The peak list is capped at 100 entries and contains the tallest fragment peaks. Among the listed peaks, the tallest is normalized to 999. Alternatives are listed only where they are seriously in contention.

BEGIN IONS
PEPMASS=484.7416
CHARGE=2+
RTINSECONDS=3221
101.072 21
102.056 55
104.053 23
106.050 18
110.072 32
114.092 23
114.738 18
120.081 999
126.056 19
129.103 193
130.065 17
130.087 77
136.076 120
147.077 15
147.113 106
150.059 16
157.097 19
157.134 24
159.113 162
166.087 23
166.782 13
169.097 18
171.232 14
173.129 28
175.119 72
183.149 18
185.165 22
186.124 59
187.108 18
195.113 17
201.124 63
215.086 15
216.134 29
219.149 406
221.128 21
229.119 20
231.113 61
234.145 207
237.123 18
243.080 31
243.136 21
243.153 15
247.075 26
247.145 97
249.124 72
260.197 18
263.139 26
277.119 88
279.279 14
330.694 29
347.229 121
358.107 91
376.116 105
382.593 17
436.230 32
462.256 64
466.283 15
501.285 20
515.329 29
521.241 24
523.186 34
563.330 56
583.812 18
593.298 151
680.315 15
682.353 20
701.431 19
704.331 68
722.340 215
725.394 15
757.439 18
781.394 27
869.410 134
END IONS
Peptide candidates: {"VFEMDISK": 0.99}
Modifications: none | Precursor mass error: +0.2 ppm | Bonds covered: 7 of 7 | Species: Homo sapiens | Measured neutral mass: 967.469 Da | Order not shown by the fragments: none
Identified fragments:
- 102.06: Imm-E
- 104.05: Imm-M
- 120.08: Imm-F
- 129.10: y1-H2O
- 130.09: y1-NH3
- 147.11: y1
- 173.13: IS-CO internal
- 201.12: IS internal
- 216.13: y2-H2O
- 219.15: a2
- 229.12: DI internal
- 234.15: y2
- 247.08: MD internal
- 247.15: b2
- 249.12: FE-CO internal
- 277.12: FE internal
- 347.23: y3
- 358.11: EMD-H2O internal
- 376.12: EMD internal
- 462.26: y4
- 523.19: FEMD internal
- 593.30: y5
- 704.33: y6-H2O
- 722.34: y6
- 869.41: y7

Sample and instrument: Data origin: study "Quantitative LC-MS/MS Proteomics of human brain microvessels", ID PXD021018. Species of origin: Homo sapiens. Experimental condition: material: brain microvessels; extract: tryptic peptides (FASP). Enzyme: trypsin. Instrument and fragmentation method: Q Exactive HF, HCD.